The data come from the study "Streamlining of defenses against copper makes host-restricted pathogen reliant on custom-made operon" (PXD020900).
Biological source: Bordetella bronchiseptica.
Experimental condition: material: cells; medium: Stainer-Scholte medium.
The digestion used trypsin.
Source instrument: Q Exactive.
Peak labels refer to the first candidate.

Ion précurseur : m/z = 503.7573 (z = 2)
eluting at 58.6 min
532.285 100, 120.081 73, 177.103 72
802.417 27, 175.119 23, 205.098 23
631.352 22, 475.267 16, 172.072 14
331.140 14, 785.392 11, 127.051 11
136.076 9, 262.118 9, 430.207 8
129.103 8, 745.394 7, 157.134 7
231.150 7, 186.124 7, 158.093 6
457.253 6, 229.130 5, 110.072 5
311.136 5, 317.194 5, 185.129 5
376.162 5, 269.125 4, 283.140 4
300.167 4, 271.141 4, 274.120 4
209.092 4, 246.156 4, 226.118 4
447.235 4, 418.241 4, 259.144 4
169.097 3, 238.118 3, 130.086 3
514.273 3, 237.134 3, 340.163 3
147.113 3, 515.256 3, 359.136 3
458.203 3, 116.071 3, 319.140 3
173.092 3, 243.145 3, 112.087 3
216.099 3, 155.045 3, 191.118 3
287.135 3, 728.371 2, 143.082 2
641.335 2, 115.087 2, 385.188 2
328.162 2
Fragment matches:
112.087,imm. R-NH3
115.087,internal-AA-CO
120.081,imm. F
143.082,internal-AA
158.093,y1-NH3
172.072,internal-GN
173.092,internal-TA
175.119,y1
177.103,a2
205.098,b2
216.099,internal-GGT
229.130,y2-NH3
246.156,y2
262.118,b3
271.141,internal-GNV
287.135,internal-GGTA
300.167,y3-NH3
317.194,y3
319.140,internal-FGN
328.162,internal-GNVG
359.136,b4-NH3
376.162,b4
418.241,y4
457.253,y5-H2O
458.203,b5-NH3
475.267,y5
514.273,y6-H2O
515.256,y6-NH3
532.285,y6
631.352,y7
728.371,y8-NH3
745.394,y8
785.392,y9-NH3
802.417,y9
Ranking:
1. GFGNVGGTAAR	almost certain, 99%
PTMs: none
Molecular formula: C42H67N15O14
Monoisotopic mass: 1005.4992 Da
Bond coverage: 9 of 10
Taxon: Bordetella bronchiseptica